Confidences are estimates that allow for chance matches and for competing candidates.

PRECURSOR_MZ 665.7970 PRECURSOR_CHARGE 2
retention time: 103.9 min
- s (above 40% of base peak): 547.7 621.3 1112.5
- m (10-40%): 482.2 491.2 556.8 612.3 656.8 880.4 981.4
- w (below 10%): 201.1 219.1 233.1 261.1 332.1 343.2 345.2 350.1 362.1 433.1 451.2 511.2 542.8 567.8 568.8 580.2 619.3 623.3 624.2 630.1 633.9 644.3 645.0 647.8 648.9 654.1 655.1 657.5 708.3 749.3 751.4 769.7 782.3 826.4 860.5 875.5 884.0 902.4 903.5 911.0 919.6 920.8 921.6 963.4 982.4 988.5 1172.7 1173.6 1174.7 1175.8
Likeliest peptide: (tmt)-DMFQETMEA (confidence 99%)
Calculated monoisotopic mass: 1329.5784 Da; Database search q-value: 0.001; Protein: Myosin-9 (MYH9, P35579); Residues: 317-325; Protein's organism: Homo sapiens; Measured neutral mass: 1329.579 Da; Specificity: one end was not made by the enzyme; Order taken from the database: D1-F3, E8-A9
Peak identities:
  1112.5 b7
  981.4 b6
  880.4 b5
  656.8 precursor-H2O^2+
  751.4 b4
  963.4 b6-H2O
  219.1 y2
  623.3 b3
  201.1 y2-H2O
  451.2 y4
  350.1 y3
  580.2 y5
  708.3 y6
  982.4 b6 M+1

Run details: The sample is from Homo sapiens. Sample conditions: run type: fraction series; strain: Jurkat; material: cells; health: T-cell acute lymphoblastic leukemia cell line; time: 4 hours; tmt channels: vehicle (DMSO) x3, ALV1 1 µM, ALV2 1 µM; fraction: 4. Digest: trypsin. The peptide ions were fragmented by CID; the mass spectrometer was Orbitrap Fusion Lumos. Fragment tolerance: 0.5 m/z.